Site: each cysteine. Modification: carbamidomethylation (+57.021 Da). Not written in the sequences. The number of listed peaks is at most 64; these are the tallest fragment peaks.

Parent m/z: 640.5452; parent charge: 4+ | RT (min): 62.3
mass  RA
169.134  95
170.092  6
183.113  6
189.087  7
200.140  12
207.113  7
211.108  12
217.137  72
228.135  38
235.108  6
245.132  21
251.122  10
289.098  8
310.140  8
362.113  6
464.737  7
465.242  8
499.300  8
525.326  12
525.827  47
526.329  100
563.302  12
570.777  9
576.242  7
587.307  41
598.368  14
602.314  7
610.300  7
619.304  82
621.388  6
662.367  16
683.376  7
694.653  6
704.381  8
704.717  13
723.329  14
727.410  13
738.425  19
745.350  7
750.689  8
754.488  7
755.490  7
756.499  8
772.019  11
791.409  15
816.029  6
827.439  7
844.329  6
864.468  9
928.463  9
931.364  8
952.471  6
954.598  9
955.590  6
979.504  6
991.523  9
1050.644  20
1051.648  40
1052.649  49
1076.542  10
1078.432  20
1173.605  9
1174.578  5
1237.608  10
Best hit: LMFSN(+0.98)CYKYNPPDHEVVAM(+15.99)AR - less likely, 35%; alternatively LMFSNCYKYN(+0.98)PPDHEVVAM(+15.99)AR - less likely, 30%; alternatively LMFSNCYKYNPPDHEVVAM(+15.99)AR as its M+1 isotope - less likely, 30%
Observed mass: 2558.152 Da
Ions assigned (first sequence): 563.302 (y5), 662.367 (y6), 791.409 (y7), 928.463 (y8), 464.737 (y8^2+), 570.777 (y10^2+), 1237.608 (y11), 619.304 (y11^2+), 723.329 (y18^3+), 816.029 (y20^3+), 245.132 (b2), 772.019 (b19^3+), 499.300 (y5-64), 598.368 (y6-64), 727.410 (y7-64), 864.468 (y8-64), 979.504 (y9-64), 1173.605 (y11-64), 587.307 (y11-64^2+), 610.300 (y11-18^2+), 576.242 (b5-18), 217.137 (a2), 310.140 (int. PPD), 465.242 (y8^2+ isotope)

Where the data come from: Species: Homo sapiens. Sample conditions: strain: HEK293T; material: Myc-BRD4 immunoprecipitate gel band; genotype: overexpression of Myc-BRD4. The sample was digested using trypsin. Setup: Orbitrap Fusion Lumos, HCD.